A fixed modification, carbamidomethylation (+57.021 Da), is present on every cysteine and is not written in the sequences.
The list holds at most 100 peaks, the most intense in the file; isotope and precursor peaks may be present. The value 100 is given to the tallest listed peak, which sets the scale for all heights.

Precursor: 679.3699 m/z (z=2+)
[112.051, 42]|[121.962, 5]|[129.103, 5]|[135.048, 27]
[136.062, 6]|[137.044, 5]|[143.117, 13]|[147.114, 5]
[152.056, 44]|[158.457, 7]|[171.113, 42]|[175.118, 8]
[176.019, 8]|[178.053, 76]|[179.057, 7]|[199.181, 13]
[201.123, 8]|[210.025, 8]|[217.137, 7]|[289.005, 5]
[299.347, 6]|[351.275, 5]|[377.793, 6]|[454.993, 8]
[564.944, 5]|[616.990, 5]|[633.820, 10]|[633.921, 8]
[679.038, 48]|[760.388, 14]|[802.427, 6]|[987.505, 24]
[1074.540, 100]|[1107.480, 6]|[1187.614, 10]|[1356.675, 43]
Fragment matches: 147.11 (y1) | 802.43 (y8) | 987.51 (y10) | 1074.54 (y11) | 1187.61 (y12) | 171.11 (b2) | 129.10 (y1-H2O) | 143.12 (a2)
Proposed sequence: VAISGQDADLAGIK - 90%
PTMs: none
Chemical formula: C58H100N16O21
Precursor error: +0.3 ppm
Intensity explained: 32%
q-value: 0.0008
Protein: D-xylose-binding periplasmic protein (xylF, P37387)
Residues: 239-252
Observed mass: 1356.725 Da
Order taken from the database: V1-A2, G5-Q6, D7-I13

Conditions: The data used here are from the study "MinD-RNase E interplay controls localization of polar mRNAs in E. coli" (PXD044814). The material is from Escherichia coli. The sample: strain: chi1488 (minicell-producing); material: minicells (cell poles); extract: anti-GFP pull-down of MS2-GFP-bound RNA, on-bead tryptic digest. The proteins had been digested by trypsin. The instrument in this experiment was Q Exactive Plus. Note that fragments of known charge are reported as if singly charged.